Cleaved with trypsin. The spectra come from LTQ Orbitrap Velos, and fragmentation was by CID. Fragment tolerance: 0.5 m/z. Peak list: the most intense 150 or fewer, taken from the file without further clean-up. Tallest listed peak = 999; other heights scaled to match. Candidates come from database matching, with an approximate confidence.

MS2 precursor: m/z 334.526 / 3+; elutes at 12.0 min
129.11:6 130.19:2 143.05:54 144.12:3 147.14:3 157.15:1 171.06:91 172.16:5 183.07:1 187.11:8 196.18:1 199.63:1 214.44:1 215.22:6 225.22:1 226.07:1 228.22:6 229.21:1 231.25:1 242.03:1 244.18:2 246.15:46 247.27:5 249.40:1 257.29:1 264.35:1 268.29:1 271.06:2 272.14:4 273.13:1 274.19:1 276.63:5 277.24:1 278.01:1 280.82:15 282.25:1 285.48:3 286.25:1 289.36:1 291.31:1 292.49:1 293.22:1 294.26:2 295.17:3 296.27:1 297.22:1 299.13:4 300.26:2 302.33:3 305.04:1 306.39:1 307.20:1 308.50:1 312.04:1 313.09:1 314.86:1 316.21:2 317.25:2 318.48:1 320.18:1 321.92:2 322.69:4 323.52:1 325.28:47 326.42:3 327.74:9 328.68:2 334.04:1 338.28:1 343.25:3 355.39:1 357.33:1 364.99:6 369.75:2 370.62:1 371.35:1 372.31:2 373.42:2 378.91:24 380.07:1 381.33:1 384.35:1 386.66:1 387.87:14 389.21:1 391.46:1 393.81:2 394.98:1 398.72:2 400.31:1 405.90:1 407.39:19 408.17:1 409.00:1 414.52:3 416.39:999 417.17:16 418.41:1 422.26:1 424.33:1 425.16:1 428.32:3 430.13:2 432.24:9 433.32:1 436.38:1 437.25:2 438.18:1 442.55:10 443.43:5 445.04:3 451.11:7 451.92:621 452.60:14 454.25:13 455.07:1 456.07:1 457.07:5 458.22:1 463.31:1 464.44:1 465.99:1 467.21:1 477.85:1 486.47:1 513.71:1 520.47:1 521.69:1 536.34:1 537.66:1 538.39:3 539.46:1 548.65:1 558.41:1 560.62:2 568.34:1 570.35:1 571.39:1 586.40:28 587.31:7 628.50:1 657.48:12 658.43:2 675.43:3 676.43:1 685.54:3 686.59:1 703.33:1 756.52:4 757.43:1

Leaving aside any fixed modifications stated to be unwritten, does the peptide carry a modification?
Negative.

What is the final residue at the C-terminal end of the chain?
K = lysine.

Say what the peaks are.
a2 143.05
b2 171.06
y2 246.15
y8^2 416.39
y9^2 451.92

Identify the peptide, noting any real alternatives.
VAGVDKGEVK (99%)

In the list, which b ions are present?
b2.

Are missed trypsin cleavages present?
1 left uncut: after K6.